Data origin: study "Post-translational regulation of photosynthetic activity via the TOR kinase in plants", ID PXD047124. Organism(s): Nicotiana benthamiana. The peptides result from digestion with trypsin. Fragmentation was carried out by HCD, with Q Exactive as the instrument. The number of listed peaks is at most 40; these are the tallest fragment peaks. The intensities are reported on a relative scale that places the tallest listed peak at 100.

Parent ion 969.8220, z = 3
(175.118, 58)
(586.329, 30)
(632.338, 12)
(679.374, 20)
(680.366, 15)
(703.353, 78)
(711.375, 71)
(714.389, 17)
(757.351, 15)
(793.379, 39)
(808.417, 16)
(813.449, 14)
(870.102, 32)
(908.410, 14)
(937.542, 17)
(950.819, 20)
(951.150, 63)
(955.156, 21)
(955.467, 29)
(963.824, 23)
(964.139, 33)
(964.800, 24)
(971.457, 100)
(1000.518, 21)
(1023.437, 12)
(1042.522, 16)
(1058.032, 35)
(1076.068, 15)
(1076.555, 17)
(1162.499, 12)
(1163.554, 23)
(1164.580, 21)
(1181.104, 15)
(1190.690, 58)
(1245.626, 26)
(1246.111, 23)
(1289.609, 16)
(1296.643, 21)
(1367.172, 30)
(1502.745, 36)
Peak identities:
- 175.118: y1+
- 793.379: y6+
- 908.410: y7+
- 1023.437: y8+
- 703.353: y11++
- 1076.068: y18++
- 870.102: y21+++
- 757.351: b6+
- 1502.745: b13+
- 808.417: b14++
- 1000.518: b17++
- 1058.032: b18++
- 1181.104: b20++
- 1245.626: b21++
- 1367.172: b23++
- 1162.499: y9-NH3+
- 963.824: precursor-H2O+++
- 964.139: precursor-NH3+++
Sequence: LEGERD[+57.0215]ITLGFVDLLRDDFVEQDR
Match confidence: 0.10
Alternative assignments: LE[+57.0215]GERDITLGFVDLLRDDFVEQDR (0.10); LEGE[+57.0215]RDITLGFVDLLRDDFVEQDR (0.10); something else (0.70)
The fragments leave the site open.
Observed mass: 2906.444 Da